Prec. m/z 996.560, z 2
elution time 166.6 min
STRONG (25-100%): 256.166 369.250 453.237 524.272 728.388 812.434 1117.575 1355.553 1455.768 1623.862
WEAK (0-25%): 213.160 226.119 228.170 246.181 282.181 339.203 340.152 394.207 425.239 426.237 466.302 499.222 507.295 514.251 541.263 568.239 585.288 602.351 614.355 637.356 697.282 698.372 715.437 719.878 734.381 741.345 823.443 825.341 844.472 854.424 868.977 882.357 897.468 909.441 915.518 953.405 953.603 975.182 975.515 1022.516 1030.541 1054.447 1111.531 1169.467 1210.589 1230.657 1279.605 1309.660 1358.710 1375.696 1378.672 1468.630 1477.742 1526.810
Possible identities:
1. [+43.0058]-LVLPAPQISDAELQEVVK	near certain, 99%
Modifications: carbamylation on the N-terminus
Calculated mass: 1991.0939 Da
Matched intensity: 66%
Cleavages seen: 13 of 17
Residues whose order the peaks leave open: L1-V2, Q14-V16, V17-K18
Marked peaks:
246.181,y2
602.351,y5
715.437,y6
844.472,y7
915.518,y8
1030.541,y9
1117.575,y10
1230.657,y11
1358.710,y12
1455.768,y13
728.388,y13²⁺
1526.810,y14
1623.862,y15
812.434,y15²⁺
868.977,y16²⁺
256.166,b2
369.250,b3
466.302,b4
719.878,y13-NH3²⁺
228.170,a2
213.160,internal VL
226.119,internal PQ
282.181,internal LPA
339.203,internal PQI
394.207,internal PAPQ
426.237,internal PQIS
507.295,internal PAPQI
541.263,internal PQISD

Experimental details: Sample: Homo sapiens. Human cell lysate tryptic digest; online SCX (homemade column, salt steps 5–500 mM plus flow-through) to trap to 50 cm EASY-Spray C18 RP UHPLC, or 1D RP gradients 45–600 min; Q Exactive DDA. Experimental condition: run type: fraction series; material: cell lysate tryptic digest; method: 2D SCX-RP UHPLC-MS/MS, long gradients; fraction: SCX flow-through. Digested with trypsin. Ion dissociation was performed by HCD.